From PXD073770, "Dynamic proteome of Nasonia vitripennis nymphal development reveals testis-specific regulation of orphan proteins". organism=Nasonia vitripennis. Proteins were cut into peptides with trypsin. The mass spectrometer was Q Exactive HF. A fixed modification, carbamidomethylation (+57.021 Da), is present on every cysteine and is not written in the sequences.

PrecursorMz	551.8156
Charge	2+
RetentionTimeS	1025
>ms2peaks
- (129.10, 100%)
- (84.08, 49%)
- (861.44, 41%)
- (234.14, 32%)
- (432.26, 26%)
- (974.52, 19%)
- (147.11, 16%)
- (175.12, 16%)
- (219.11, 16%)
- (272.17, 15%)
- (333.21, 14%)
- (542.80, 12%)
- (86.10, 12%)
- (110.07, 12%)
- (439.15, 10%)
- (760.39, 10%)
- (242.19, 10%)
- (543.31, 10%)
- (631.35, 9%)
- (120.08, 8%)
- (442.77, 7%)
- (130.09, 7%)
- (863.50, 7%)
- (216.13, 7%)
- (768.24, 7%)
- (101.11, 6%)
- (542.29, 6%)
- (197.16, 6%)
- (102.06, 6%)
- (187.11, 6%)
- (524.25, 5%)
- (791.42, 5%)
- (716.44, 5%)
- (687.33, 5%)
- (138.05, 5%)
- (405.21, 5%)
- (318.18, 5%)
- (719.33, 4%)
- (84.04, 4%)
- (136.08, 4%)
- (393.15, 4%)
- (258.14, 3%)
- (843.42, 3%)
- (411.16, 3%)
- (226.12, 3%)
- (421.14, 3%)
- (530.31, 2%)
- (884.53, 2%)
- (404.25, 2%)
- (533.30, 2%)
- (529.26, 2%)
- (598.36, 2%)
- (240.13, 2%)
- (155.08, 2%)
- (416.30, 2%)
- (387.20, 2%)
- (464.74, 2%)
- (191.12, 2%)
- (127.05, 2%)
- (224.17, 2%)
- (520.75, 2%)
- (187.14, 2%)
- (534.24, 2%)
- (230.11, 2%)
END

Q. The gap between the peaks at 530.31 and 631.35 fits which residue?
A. The match is threonine (T): gap 101.04, residue mass 101.05.

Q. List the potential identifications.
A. KLTETINQR [99%]

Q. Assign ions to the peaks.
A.
175.12,y1
530.31,y4
631.35,y5
760.39,y6
861.44,y7
974.52,y8
242.19,b2
843.42,y7-18
224.17,b2-18
101.11,a1
542.80,precursor-18^2+
543.31,precursor-17^2+
84.04,immonium E-18
84.08,immonium K-17
86.10,immonium L/I
102.06,immonium E

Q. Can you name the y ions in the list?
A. y1, y4, y5, y6, y7 and y8.